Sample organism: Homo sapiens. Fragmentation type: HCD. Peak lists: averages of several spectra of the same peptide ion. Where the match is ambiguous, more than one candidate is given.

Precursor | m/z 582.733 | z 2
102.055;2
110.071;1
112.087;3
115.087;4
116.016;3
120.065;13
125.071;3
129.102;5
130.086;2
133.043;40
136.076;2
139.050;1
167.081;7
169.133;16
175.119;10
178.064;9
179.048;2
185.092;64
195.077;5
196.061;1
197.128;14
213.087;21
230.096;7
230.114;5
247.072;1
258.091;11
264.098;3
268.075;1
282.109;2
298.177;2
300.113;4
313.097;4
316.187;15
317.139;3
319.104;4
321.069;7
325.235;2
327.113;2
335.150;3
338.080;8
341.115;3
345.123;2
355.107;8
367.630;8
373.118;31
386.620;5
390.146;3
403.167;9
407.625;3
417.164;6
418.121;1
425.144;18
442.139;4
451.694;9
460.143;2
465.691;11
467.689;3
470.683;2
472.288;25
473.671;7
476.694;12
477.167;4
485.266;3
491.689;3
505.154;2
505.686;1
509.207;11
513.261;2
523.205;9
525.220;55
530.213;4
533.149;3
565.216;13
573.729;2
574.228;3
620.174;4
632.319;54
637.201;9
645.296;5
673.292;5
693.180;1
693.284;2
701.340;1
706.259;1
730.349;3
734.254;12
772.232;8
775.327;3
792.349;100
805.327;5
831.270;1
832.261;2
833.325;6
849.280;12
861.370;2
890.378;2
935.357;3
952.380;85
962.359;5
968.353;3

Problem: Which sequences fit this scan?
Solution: DPC(cam)C(cam)C(cam)RPVT
Certainty: 0.99

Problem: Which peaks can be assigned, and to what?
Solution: 102.055 = y1-H2O, 112.087 = imm R-NH3, 120.065 = y1, 133.043 = imm C(cam), 169.133 = int(PV-CO), 185.092 = a2, 195.077 = b2-H2O, 197.128 = int(PV), 213.087 = b2, 230.096 = int(PC(cam)-CO), 258.091 = int(PC(cam)), 298.177 = y3-H2O, 316.187 = y3, 317.139 = int(C(cam)R), 321.069 = int(C(cam)C(cam)), 345.123 = a3, 355.107 = b3-H2O, 373.118 = b3, 418.121 = int(PC(cam)C(cam)), 425.144 = b6(2+), 467.689 = y7-H2O(2+), 472.288 = y4, 473.671 = b7(2+), 476.694 = y7(2+), 477.167 = int(C(cam)C(cam)R), 505.154 = a4, 513.261 = int(C(cam)RPV), 523.205 = b8(2+), 525.220 = y8(2+), 533.149 = b4, 573.729 = precursor-H2O(2+), 574.228 = int(C(cam)C(cam)RP), 632.319 = y5, 637.201 = int(C(cam)C(cam)C(cam)R), 693.180 = b5, 734.254 = int(PC(cam)C(cam)C(cam)R), 775.327 = y6-NH3, 792.349 = y6, 831.270 = b6-H2O, 832.261 = b6-NH3, 849.280 = b6, 935.357 = y7-NH3, 952.380 = y7